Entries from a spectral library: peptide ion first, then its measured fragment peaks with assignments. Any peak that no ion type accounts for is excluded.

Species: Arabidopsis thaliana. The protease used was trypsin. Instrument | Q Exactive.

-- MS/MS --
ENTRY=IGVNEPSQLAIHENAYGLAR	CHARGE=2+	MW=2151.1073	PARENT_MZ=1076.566
[129.103, 4] (internal GV-CO)
[157.098, 4] (internal GV)
[171.114, 5] (b2)
[175.120, 15] (y1)
[214.120, 5] (internal VN)
[226.083, 7] (internal NE-H2O)
[244.094, 20] (internal NE)
[246.157, 9] (y2)
[270.181, 4] (b3)
[271.141, 7] (internal GVN)
[295.141, 6] (internal PSQ-H2O)
[313.151, 14] (internal PSQ)
[359.242, 4] (y3)
[384.226, 9] (b4)
[400.183, 14] (internal GVNE)
[416.263, 16] (y4)
[426.236, 10] (internal PSQL)
[485.272, 6] (a5)
[495.257, 5] (b5-H2O)
[496.241, 7] (b5-NH3)
[497.273, 12] (internal PSQLA)
[513.269, 18] (b5)
[579.328, 14] (y5)
[610.359, 8] (internal PSQLAI)
[650.365, 11] (y6)
[764.408, 29] (y7)
[808.390, 5] (b8-NH3)
[811.433, 4] (y15-H2O 2+)
[811.923, 7] (y15-NH3 2+)
[820.435, 61] (y15 2+)
[825.418, 6] (b8)
[875.948, 10] (y16-H2O 2+)
[876.453, 14] (y16-H2O 2+ isotope)
[884.957, 7] (y16 2+)
[893.452, 37] (y8)
[921.477, 5] (b9-NH3)
[938.501, 6] (b9)
[941.981, 13] (y17 2+)
[991.511, 7] (y18 2+)
[1009.538, 8] (b10)
[1013.489, 4] (y9-NH3)
[1020.024, 7] (y19 2+)
[1030.511, 100] (y9)
[1067.567, 7] (prec-H2O 2+)
[1068.059, 22] (prec-NH3 2+)
[1122.625, 5] (b11)
[1143.597, 47] (y10)
[1214.633, 67] (y11)
[1259.682, 9] (b12)
[1327.718, 33] (y12)
[1388.729, 6] (b13)
[1438.738, 4] (y13-NH3)
[1455.774, 8] (y13)
[1542.804, 15] (y14)
[1622.847, 7] (y15-NH3)
[1639.862, 98] (y15)
[1768.919, 6] (y16)
P(correct): 0.99

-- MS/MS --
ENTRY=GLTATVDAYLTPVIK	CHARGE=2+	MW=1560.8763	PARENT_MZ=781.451
[129.103, 28] (y1-H2O)
[130.087, 12] (y1-NH3)
[136.077, 37] (imm. Y)
[143.119, 23] (a2)
[145.098, 7] (internal TA-CO)
[147.114, 20] (y1)
[155.082, 7] (internal TA-H2O)
[169.135, 11] (internal PV-CO)
[171.114, 19] (b2)
[173.093, 12] (internal TA)
[173.130, 10] (internal TV-CO)
[197.130, 26] (internal PV)
[201.125, 13] (internal TV)
[215.140, 10] (internal LT)
[235.108, 6] (internal AY)
[254.151, 38] (b3-H2O)
[260.198, 25] (y2)
[272.161, 20] (b3)
[298.178, 8] (internal TPV)
[310.214, 11] (internal PVI)
[325.189, 16] (b4-H2O)
[350.137, 8] (internal DAY)
[411.265, 6] (internal LTPV)
[426.240, 9] (b5-H2O)
[456.321, 100] (y4)
[463.223, 6] (internal DAYL)
[557.371, 27] (y5)
[670.457, 17] (y6)
[833.523, 18] (y7)
[904.561, 17] (y8)
[1019.584, 45] (y9)
[1118.655, 20] (y10)
[1219.706, 18] (y11)
P(correct): 0.99

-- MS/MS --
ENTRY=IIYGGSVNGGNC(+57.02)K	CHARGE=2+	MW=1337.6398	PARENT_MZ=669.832
[129.103, 4] (y1-H2O)
[130.087, 2] (y1-NH3)
[136.077, 39] (imm. Y)
[147.114, 4] (y1)
[193.098, 3] (internal YG-CO)
[199.182, 100] (a2)
[221.093, 8] (internal YG)
[227.177, 39] (b2)
[249.161, 6] (internal IY-CO)
[277.156, 2] (internal IY)
[278.115, 5] (internal YGG)
[283.142, 3] (internal SVN-H2O)
[289.134, 2] (y2-H2O)
[301.153, 1] (internal SVN)
[307.145, 8] (y2)
[334.179, 2] (internal IYG)
[343.137, 2] (internal NGGN)
[365.146, 3] (internal YGGS)
[391.200, 1] (internal IYGG)
[404.164, 2] (y3-NH3)
[421.188, 6] (y3)
[447.266, 1] (b4)
[461.184, 2] (y4-NH3)
[478.211, 10] (y4)
[518.202, 3] (y5-NH3)
[535.233, 26] (y5)
[547.743, 2] (y11-H2O 2+)
[556.745, 4] (y11 2+)
[632.249, 10] (y6-NH3)
[649.276, 40] (y6)
[731.317, 2] (y7-NH3)
[748.345, 13] (y7)
[835.378, 10] (y8)
[874.388, 2] (y9-H2O)
[875.378, 3] (y9-NH3)
[892.399, 22] (y9)
[931.410, 3] (y10-H2O)
[932.395, 8] (y10-NH3)
[949.421, 52] (y10)
[1094.473, 6] (y11-H2O)
[1095.464, 13] (y11-NH3)
[1112.485, 76] (y11)
[1225.577, 4] (y12)
P(correct): 0.99

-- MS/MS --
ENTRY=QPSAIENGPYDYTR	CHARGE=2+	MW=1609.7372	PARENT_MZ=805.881
[136.076, 9] (imm. Y)
[159.077, 6] (internal SA)
[175.120, 12] (y1)
[208.109, 27] (b2-H2O)
[209.093, 8] (b2-NH3)
[226.119, 12] (b2)
[296.125, 24] (b3-NH3)
[366.180, 36] (b4-H2O)
[367.162, 41] (b4-NH3)
[384.190, 13] (b4)
[439.233, 32] (y3)
[480.250, 12] (b5-NH3)
[554.261, 8] (y4)
[796.876, 100] (prec-H2O 2+)
[814.378, 20] (y6)
[871.398, 37] (y7)
[968.417, 8] (y8-NH3)
[985.446, 41] (y8)
[1096.475, 13] (y9-H2O)
[1097.464, 15] (y9-NH3)
[1114.486, 52] (y9)
[1154.524, 12] (b11-H2O)
[1227.575, 16] (y10)
[1385.643, 24] (y12)
P(correct): 0.99